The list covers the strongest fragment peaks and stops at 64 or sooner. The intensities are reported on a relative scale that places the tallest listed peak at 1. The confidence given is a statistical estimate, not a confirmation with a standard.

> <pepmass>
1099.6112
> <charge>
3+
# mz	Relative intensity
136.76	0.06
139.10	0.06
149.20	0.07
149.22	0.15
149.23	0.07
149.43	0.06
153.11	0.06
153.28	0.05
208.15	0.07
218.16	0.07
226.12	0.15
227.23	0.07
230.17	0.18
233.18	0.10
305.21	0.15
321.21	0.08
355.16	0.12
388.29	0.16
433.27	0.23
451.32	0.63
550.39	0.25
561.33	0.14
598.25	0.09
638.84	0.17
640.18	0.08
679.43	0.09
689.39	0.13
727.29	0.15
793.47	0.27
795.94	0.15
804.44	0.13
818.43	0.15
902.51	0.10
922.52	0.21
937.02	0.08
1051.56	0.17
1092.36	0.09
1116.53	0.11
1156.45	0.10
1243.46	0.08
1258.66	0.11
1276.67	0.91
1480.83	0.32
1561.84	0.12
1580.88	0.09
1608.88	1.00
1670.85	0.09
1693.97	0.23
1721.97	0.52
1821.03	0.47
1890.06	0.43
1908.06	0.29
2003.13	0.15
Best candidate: [+304.2071]-QQQEK[+304.2071]ETQIVSLPQEENEVK[+304.2071]
Assignment confidence: confident, 99%
Mass error: +1.1 ppm; Share of listed intensity explained: 78%; Bond coverage: 16 of 19; Protein match: Apoptotic chromatin condensation inducer in the nucleus (Acin1, Q9JIX8); Protein's organism: Mus musculus; Measured neutral mass: 3295.812 Da
Peaks accounted for: 1608.88 b8, 1276.67 y8, 451.32 y1, 1721.97 b9, 1821.03 b10, 1890.06 b11-H2O, 1480.83 b7, 1908.06 b11, 793.47 y4, 550.39 y2, 433.27 b1, 1693.97 a9, 922.52 y5, 1051.56 y6, 638.84 y8^2, 727.29 internal PQEENE, 226.12 internal PQ, 305.21 tag ion, 795.94 b8-H2O^2, 818.43 b4, 2003.13 b12-H2O, 561.33 b2, 689.39 b3, 355.16 internal PQE, 1258.66 y8-H2O, 902.51 b10-NH3^2, 679.43 y3, 598.25 internal PQEEN, 1580.88 a8

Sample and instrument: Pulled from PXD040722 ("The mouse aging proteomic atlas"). The biological source of the sample is Mus musculus. Digestion protease: trypsin. The instrument was Orbitrap Fusion Lumos.